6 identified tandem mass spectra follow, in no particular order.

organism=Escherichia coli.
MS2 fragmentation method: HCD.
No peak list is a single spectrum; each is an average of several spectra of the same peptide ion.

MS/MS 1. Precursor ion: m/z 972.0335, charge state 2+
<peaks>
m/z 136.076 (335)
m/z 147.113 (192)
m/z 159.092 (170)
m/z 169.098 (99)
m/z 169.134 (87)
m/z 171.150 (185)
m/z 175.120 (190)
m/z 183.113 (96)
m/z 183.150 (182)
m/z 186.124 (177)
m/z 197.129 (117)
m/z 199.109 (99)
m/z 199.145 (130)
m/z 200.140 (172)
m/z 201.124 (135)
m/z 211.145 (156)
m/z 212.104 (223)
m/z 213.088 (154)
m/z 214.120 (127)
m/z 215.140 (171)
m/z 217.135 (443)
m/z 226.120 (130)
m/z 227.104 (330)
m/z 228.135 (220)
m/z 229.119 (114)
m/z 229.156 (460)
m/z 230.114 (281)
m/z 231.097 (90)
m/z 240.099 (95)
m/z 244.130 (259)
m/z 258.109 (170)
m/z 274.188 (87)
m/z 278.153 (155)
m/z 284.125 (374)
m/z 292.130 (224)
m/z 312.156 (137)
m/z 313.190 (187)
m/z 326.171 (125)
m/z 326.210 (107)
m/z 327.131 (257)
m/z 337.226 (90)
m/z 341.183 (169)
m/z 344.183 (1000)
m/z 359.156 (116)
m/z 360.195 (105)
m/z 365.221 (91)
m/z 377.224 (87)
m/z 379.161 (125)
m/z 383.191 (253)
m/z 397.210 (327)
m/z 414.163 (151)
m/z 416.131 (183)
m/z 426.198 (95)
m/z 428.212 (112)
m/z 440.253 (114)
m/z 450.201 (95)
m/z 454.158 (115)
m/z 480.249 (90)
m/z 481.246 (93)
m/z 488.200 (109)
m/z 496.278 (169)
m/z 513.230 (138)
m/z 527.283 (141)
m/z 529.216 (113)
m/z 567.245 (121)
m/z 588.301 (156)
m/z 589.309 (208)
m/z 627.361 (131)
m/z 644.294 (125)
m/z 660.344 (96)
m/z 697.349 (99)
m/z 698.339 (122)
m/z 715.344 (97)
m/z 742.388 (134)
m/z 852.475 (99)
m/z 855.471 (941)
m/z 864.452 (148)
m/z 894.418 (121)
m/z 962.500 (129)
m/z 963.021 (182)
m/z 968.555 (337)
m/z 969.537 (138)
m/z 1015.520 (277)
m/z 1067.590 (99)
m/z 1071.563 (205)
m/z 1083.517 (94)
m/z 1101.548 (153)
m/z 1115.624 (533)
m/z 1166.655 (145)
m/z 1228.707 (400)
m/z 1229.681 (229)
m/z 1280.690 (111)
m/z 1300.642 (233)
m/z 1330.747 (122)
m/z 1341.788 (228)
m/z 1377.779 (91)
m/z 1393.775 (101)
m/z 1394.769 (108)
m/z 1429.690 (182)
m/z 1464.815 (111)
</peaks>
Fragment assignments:
175.120 → y1 +R
855.471 → y8
968.555 → y9 +L
1115.624 → y10 +F
1228.707 → y11 +L
258.109 → b2 +QE
240.099 → b2-H2O
327.131 → b3-H2O
697.349 → b7-H2O
698.339 → b7-NH3
230.114 → a2
214.120 → GVG internal
428.212 → GEIQ internal
Putative peptide: QESGSLLLFLPGVGEIQR
Reliability: 0.90
Close rivals: nothing close

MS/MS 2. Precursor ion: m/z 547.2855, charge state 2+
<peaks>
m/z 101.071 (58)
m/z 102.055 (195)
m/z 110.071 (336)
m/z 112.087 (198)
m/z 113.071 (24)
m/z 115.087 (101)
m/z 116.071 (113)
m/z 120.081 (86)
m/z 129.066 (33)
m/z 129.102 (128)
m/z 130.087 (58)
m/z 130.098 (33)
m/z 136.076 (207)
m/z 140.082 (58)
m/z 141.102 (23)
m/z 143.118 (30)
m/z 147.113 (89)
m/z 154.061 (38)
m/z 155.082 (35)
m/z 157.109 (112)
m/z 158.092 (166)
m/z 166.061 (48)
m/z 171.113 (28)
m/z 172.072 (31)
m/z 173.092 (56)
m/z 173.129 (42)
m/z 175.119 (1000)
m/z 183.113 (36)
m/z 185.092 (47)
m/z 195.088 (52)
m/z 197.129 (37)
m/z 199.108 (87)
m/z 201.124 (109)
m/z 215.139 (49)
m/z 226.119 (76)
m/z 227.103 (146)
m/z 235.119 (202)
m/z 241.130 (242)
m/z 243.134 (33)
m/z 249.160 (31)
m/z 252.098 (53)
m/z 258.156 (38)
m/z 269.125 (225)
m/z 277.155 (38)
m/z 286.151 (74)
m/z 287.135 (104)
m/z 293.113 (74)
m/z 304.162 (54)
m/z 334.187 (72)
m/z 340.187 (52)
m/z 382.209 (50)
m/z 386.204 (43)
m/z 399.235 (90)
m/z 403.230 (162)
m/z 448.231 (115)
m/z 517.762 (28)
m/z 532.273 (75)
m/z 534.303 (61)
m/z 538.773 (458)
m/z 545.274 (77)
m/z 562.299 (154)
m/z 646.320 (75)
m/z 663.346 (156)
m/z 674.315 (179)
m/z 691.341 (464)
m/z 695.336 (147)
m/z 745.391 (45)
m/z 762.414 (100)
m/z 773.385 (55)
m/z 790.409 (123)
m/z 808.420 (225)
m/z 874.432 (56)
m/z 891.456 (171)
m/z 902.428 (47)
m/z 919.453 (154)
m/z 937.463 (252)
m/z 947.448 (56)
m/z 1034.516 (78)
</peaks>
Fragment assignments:
175.119 → y1 +R
304.162 → y2 +E
403.230 → y3 +V
532.273 → y4 +E
695.336 → y5 +Y
808.420 → y6 +L
937.463 → y7 +E
286.151 → b2 +RE
399.235 → b3 +L
562.299 → b4 +Y
691.341 → b5 +E
790.409 → b6 +V
919.453 → b7 +E
157.109 → y1-H2O
158.092 → y1-NH3
287.135 → y2-NH3
386.204 → y3-NH3
269.125 → b2-NH3
382.209 → b3-NH3
545.274 → b4-NH3
674.315 → b5-NH3
773.385 → b6-NH3
902.428 → b7-NH3
258.156 → a2
534.303 → a4
663.346 → a5
762.414 → a6
891.456 → a7
538.773 → precursor-NH3++
215.139 → EL-CO internal
243.134 → EL internal
249.160 → LY-CO internal
277.155 → LY internal
293.113 → YE internal
102.055 → imm. E
112.087 → imm. R-NH3
136.076 → imm. Y
Putative peptide: RELYEVER
Reliability: 0.99
Close rivals: nothing close

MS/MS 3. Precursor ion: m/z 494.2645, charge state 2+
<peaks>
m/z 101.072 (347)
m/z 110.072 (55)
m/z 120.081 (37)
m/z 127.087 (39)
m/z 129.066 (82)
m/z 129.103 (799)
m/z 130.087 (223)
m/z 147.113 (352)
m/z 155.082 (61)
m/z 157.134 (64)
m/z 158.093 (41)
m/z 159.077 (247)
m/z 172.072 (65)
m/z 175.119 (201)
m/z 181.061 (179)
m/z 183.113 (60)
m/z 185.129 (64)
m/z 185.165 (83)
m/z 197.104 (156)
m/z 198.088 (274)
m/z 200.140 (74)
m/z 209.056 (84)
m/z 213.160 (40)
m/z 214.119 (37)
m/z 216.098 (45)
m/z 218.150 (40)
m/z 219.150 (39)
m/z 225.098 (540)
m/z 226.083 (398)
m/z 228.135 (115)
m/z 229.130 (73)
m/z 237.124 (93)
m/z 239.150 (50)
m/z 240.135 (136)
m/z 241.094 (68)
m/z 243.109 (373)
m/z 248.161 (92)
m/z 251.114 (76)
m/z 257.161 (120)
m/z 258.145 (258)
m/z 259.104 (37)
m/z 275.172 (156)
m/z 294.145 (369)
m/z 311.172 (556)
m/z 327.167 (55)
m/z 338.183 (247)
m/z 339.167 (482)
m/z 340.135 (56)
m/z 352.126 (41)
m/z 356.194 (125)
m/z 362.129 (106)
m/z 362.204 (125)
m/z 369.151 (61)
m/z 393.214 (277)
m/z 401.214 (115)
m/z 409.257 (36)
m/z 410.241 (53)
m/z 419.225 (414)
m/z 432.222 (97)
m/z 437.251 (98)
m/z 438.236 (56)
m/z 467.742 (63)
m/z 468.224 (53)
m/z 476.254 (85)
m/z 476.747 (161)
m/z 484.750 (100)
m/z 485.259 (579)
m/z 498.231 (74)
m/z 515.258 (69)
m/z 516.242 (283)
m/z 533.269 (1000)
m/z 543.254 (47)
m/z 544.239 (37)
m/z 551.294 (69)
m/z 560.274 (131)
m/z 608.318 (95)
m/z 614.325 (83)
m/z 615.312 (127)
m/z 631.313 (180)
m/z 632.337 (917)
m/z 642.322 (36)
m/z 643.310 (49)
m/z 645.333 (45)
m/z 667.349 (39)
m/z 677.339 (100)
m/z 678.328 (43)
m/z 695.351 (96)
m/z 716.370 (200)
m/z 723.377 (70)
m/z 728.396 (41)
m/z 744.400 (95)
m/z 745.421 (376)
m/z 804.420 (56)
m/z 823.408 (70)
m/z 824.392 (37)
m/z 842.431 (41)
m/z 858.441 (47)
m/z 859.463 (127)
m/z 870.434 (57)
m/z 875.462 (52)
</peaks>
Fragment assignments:
147.113 → y1 +K
275.172 → y2 +Q
362.204 → y3 +S
419.225 → y4 +G
533.269 → y5 +N
632.337 → y6 +V
745.421 → y7 +I
859.463 → y8 +N
243.109 → b2 +QN
356.194 → b3 +I
129.103 → y1-H2O
130.087 → y1-NH3
257.161 → y2-H2O
258.145 → y2-NH3
401.214 → y4-H2O
515.258 → y5-H2O
516.242 → y5-NH3
614.325 → y6-H2O
615.312 → y6-NH3
728.396 → y7-NH3
842.431 → y8-NH3
225.098 → b2-H2O
226.083 → b2-NH3
338.183 → b3-H2O
339.167 → b3-NH3
437.251 → b4-H2O
438.236 → b4-NH3
551.294 → b5-H2O
608.318 → b6-H2O
695.351 → b7-H2O
823.408 → b8-H2O
824.392 → b8-NH3
101.072 → a1
485.259 → precursor-H2O++
172.072 → NG internal
185.165 → IV-CO internal
198.088 → SQ-H2O internal
200.140 → NI-CO internal
213.160 → IV internal
214.119 → VN internal
216.098 → SQ internal
228.135 → NI internal
241.094 → NGS-H2O internal
259.104 → NGS internal
Putative peptide: QNIVNGSQK
Reliability: 0.99
Close rivals: nothing close

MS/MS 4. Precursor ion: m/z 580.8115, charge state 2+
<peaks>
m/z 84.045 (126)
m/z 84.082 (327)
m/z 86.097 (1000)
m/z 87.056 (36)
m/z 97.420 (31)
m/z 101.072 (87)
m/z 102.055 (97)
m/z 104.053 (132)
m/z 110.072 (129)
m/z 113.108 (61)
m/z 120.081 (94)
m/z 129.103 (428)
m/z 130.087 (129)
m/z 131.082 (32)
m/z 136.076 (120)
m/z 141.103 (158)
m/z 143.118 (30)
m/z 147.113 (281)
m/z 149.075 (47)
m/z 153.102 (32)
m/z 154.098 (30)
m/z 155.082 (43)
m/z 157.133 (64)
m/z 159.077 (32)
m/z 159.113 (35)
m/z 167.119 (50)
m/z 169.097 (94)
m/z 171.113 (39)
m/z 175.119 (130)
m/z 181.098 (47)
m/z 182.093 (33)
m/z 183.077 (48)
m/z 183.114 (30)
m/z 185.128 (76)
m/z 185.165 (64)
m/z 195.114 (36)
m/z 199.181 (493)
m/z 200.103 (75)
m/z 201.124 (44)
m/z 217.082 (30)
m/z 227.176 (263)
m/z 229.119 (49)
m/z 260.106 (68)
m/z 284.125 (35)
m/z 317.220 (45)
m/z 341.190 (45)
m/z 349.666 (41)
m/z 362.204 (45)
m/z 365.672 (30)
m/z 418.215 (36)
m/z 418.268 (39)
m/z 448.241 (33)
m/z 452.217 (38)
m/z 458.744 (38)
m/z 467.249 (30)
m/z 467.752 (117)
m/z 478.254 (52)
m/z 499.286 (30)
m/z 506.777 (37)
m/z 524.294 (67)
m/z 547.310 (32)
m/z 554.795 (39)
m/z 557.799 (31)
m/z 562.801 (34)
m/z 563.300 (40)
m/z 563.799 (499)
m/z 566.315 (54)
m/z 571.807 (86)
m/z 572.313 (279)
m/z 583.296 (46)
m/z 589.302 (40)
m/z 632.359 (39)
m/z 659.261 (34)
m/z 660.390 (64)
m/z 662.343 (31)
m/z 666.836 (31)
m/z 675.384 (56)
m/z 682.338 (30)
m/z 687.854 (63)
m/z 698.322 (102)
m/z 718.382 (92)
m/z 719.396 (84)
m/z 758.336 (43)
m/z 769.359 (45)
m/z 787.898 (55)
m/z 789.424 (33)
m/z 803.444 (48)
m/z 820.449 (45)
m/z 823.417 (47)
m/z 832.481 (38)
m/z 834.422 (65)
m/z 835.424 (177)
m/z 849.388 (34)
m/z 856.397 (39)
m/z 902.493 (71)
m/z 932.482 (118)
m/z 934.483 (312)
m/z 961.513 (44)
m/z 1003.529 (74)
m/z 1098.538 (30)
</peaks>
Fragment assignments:
147.113 → y1 +K
448.241 → y4 +ETA
547.310 → y5 +V
660.390 → y6 +I
789.424 → y7 +E
961.513 → y9 +TA
200.103 → b2 +QA
129.103 → y1-H2O
130.087 → y1-NH3
201.124 → y2-NH3
182.093 → b2-H2O
183.077 → b2-NH3
284.125 → b3-NH3
101.072 → a1
571.807 → precursor-H2O++
84.045 → imm. E-H2O
84.082 → imm. K-NH3
86.097 → imm. L/I
102.055 → imm. E
Putative peptide: QATAEIVETAK
Reliability: 0.99
Close rivals: nothing close

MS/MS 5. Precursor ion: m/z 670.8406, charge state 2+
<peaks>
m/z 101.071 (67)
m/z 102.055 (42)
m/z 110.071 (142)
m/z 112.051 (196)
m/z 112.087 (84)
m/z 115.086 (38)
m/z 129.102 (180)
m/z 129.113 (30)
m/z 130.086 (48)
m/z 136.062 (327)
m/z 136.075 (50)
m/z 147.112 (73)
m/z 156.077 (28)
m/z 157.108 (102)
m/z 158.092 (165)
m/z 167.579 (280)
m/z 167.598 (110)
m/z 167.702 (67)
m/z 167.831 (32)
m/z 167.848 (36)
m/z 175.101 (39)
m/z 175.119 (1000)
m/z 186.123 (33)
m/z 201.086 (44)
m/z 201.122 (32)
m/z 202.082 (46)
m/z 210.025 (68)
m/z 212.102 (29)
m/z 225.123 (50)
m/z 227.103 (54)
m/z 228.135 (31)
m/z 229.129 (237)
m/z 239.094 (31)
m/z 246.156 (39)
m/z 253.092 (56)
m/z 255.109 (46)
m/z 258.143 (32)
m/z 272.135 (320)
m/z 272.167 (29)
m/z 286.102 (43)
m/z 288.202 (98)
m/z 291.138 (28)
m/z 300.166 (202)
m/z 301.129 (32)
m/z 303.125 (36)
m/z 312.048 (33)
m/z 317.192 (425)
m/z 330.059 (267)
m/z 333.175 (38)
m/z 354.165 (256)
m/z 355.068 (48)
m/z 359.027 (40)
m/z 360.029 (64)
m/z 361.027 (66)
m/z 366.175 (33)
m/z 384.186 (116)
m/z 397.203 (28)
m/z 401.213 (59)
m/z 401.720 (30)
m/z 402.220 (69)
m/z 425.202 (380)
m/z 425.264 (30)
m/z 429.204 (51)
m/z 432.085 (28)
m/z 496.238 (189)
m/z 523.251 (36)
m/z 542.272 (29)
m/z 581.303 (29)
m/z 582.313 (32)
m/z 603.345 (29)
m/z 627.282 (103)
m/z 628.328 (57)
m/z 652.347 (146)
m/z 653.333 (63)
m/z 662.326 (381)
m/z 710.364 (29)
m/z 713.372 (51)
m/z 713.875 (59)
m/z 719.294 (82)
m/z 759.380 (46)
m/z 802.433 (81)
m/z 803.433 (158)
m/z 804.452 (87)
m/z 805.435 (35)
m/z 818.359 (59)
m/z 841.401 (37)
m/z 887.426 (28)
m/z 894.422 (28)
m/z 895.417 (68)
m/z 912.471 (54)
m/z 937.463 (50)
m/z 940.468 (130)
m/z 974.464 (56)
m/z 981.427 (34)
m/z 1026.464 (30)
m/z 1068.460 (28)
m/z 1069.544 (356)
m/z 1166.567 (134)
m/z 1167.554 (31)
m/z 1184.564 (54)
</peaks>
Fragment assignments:
175.119 → y1 +R
401.213 → y3 +PE
759.380 → y6 +QMV
1069.544 → y9 +PNV
1184.564 → y10 +D
272.135 → b2 +RD
710.364 → b6
841.401 → b7 +M
940.468 → b8 +V
1166.567 → b10 +PE
157.108 → y1-H2O
158.092 → y1-NH3
384.186 → y3-NH3
1167.554 → y10-NH3
255.109 → b2-NH3
129.113 → a1
912.471 → a8
662.326 → precursor-NH3++
101.071 → imm. Q
102.055 → imm. E
112.087 → imm. R-NH3
Putative peptide: RDPNVQMVPER
Reliability: 0.99
Close rivals: nothing close

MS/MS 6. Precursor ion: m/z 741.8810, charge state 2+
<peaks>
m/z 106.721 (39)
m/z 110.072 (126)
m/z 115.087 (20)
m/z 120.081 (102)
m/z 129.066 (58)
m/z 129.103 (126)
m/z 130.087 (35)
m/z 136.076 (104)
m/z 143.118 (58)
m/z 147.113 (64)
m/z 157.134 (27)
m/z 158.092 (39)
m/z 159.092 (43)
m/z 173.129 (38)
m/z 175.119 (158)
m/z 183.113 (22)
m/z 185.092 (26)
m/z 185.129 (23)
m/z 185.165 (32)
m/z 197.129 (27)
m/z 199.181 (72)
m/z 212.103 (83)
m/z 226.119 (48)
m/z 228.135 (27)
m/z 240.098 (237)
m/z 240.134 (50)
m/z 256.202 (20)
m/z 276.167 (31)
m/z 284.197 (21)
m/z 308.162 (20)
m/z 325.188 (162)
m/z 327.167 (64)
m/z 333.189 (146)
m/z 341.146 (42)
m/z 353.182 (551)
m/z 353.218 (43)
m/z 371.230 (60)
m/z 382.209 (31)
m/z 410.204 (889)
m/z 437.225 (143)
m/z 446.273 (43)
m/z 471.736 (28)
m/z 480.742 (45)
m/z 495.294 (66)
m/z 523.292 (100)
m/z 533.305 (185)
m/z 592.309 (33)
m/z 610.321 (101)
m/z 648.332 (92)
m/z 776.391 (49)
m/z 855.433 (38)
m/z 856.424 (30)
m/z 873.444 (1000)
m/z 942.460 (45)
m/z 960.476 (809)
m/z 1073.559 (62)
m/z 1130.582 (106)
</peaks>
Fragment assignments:
175.119 → y1 +R
276.167 → y2 +T
333.189 → y3 +G
446.273 → y4 +L
533.305 → y5 +S
648.332 → y6 +D
776.391 → y7 +Q
873.444 → y8 +P
437.225 → y8++
960.476 → y9 +S
480.742 → y9++
1073.559 → y10 +L
1130.582 → y11 +G
240.098 → b2 +Q[-17.0265]Q
353.182 → b3 +L
410.204 → b4 +G
523.292 → b5 +L
610.321 → b6 +S
158.092 → y1-NH3
855.433 → y8-H2O
856.424 → y8-NH3
942.460 → y9-H2O
471.736 → y9-H2O++
592.309 → b6-H2O
212.103 → a2
325.188 → a3
382.209 → a4
495.294 → a5
185.092 → SP internal
226.119 → PQ internal
284.197 → LGL internal
341.146 → PQD internal
371.230 → LGLS internal
Putative peptide: Q[-17.0265]QLGLSPQDSLGTR
Reliability: 0.99
Close rivals: nothing close